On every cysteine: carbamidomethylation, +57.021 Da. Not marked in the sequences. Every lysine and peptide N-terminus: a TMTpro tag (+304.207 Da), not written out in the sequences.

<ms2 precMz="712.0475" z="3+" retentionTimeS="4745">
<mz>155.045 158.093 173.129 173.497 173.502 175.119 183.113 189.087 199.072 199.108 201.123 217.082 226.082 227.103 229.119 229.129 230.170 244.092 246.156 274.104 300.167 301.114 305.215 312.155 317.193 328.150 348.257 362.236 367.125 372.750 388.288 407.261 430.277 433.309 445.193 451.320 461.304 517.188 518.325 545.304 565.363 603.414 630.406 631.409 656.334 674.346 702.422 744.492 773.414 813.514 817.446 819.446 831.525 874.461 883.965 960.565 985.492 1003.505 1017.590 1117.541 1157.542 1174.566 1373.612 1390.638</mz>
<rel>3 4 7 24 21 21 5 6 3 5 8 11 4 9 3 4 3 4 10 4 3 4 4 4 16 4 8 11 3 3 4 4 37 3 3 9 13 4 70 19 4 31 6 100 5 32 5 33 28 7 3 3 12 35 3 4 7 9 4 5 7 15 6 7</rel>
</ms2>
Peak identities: 175.119 [y1+ +R] | 246.156 [y2+ +A] | 317.193 [y3+ +A] | 430.277 [y4+ +I] | 545.304 [y5+ +D] | 674.346 [y6+ +E] | 773.414 [y7+ +V] | 874.461 [y8+ +T] | 1003.505 [y9+ +E] | 1117.541 [y10+ +N] | 1174.566 [y11+ +G] | 1390.638 [y13+ +SE] | 362.236 [b1+ +G] | 461.304 [b2+ +V] | 518.325 [b3+ +G] | 631.409 [b4+ +I] | 744.492 [b5+ +I] | 831.525 [b6+ +S] | 960.565 [b7+ +E] | 1017.590 [b8+ +G] | 158.093 [y1-NH3+] | 229.129 [y2-NH3+] | 300.167 [y3-NH3+] | 656.334 [y6-H2O+] | 985.492 [y9-H2O+] | 1157.542 [y11-NH3+] | 1373.612 [y13-NH3+] | 813.514 [b6-H2O+] | 433.309 [a2+] | 603.414 [a4+] | 173.129 [int(IS-CO)] | 183.113 [int(IS-H2O)] | 189.087 [int(SE-CO)] | 199.072 [int(SE-H2O)] | 201.123 [int(IS)] | 217.082 [int(SE)] | 226.082 [int(NE-H2O)] | 229.119 [int(VE)] | 244.092 [int(NE)] | 274.104 [int(SEG)] | 301.114 [int(EGN)] | 445.193 [int(TVED)] | 305.215 [whole tag]
Putative IDs:
* GVGIISEGNETVEDIAAR | 99%
PTMs: only the fixed ones
Elemental formula: C84[13C]7H153N23[15N]2O33
Monoisotopic mass: 2133.1238 Da
Error: -1.5 ppm
Matched intensity: 82%
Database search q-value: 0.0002

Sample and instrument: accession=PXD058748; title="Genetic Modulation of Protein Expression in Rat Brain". The biological source of the sample is Rattus norvegicus. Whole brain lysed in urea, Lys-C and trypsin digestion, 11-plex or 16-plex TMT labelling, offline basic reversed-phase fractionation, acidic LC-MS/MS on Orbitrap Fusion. Sample details: material: whole brain. Digest: trypsin. The peptide ions were fragmented by HCD; the mass spectrometer was Orbitrap Fusion.